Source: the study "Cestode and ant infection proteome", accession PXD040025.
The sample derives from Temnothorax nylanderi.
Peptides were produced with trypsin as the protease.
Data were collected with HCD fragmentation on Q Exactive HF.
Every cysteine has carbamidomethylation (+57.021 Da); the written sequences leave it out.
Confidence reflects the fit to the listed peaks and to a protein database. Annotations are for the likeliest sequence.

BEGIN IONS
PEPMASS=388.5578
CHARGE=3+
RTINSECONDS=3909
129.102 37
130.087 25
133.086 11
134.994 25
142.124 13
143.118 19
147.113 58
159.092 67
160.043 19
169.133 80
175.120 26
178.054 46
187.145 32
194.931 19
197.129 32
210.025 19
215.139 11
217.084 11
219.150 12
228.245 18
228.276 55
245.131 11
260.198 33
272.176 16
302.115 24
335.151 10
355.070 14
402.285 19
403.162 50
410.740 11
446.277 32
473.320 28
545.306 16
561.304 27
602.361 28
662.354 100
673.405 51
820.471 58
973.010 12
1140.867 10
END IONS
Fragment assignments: y1 at 147.113; y3 at 402.285; y4 at 473.320; y5 at 602.361; y6 at 673.405; y7 at 820.471; y7++ at 410.740; b2 at 245.131; y1-H2O at 129.102; y1-NH3 at 130.087
Proposed sequence: FPVFAEAVRK (prob. 99%)
Bond coverage: 7 of 9
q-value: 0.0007
Measured neutral mass: 1162.652 Da